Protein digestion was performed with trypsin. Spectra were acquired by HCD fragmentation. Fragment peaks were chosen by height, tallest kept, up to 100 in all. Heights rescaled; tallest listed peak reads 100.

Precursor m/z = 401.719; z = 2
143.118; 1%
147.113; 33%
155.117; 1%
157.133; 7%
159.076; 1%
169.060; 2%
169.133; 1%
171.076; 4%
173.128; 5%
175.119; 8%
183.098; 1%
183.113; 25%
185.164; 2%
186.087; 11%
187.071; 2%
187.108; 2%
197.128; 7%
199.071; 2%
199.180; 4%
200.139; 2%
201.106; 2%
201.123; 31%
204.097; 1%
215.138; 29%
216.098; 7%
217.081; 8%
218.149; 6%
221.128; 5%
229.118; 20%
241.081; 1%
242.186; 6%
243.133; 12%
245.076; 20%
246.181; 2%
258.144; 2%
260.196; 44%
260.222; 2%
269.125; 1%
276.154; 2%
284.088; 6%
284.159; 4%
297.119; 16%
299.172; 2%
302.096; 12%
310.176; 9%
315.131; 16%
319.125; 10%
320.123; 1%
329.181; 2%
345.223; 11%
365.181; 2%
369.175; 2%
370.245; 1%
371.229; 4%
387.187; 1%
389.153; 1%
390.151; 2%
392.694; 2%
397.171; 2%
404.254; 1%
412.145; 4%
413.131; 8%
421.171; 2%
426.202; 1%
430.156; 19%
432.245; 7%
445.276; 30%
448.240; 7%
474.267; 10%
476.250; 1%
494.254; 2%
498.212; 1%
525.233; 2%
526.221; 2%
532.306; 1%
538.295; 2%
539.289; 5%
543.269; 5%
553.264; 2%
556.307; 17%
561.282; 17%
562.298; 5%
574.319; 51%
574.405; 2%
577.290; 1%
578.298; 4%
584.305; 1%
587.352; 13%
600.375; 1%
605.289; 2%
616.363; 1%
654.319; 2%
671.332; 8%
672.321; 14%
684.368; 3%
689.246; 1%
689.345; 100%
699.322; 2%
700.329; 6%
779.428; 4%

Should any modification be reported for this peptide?
Modifications to report: none.

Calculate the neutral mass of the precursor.
From (m/z − 1.00728) × 2 we get 801.423 Da.

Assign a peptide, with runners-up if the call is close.
LDEGQLK
Certainty: 95%

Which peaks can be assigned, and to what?
147.113: y1; 159.076: internal EG-CO; 169.060: internal EG-H2O; 186.087: internal GQ; 187.071: internal EG; 201.123: a2; 217.081: internal DE-CO; 229.118: b2; 242.186: y2-H2O; 245.076: internal DE; 260.196: y2; 284.088: internal DEG-H2O; 297.119: internal EGQ-H2O; 299.172: internal GQL; 302.096: internal DEG; 315.131: internal EGQ; 370.245: y3-H2O; 371.229: y3-NH3; 397.171: b4-H2O; 430.156: internal DEGQ; 445.276: y4; 525.233: b5-H2O; 556.307: y5-H2O; 574.319: y5; 671.332: y6-H2O; 672.321: y6-NH3; 689.345: y6

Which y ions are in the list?
y1, y2, y4, y5 and y6.

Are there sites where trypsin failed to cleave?
No missed sites.

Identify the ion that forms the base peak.
m/z 689.345: y6, the last 6 residues (DEGQLK), charge 1+.